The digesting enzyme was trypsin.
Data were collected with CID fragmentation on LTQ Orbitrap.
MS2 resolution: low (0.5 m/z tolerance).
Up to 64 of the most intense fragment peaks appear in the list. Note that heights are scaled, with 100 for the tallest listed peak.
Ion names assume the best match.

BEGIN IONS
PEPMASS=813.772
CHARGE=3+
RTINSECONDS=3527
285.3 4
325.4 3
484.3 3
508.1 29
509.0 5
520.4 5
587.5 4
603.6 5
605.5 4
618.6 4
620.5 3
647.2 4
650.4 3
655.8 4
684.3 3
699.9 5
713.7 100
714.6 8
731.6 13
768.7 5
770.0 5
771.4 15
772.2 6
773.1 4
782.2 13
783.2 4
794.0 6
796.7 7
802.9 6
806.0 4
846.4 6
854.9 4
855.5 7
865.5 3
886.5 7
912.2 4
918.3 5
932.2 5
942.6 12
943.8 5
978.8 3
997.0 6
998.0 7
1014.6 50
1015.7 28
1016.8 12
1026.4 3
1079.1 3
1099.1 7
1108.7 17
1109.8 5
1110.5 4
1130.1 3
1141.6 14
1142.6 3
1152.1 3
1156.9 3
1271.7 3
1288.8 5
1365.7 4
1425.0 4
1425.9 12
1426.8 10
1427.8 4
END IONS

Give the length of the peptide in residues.
Number of residues: 21.

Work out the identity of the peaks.
  618.6 y5
  731.6 y6
  1014.6 y9
  508.1 y9^2
  1271.7 y12
  285.3 b2
  942.6 b7
  520.4 b8^2
  620.5 b10^2
  655.8 b11^2
  1425.9 b12
  713.7 b12^2
  854.9 b15^2
  1015.7 y9 isotope
  1426.8 b12 isotope

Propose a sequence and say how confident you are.
HFYRPIKPEAADPADIARFPK (prob. 0.99)

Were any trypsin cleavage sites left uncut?
The chain stayed uncut after R18, which makes 1.

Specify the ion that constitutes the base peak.
m/z 713.7 = b12^2; the first 12 residues (HFYRPIKPEAAD), charge 2+.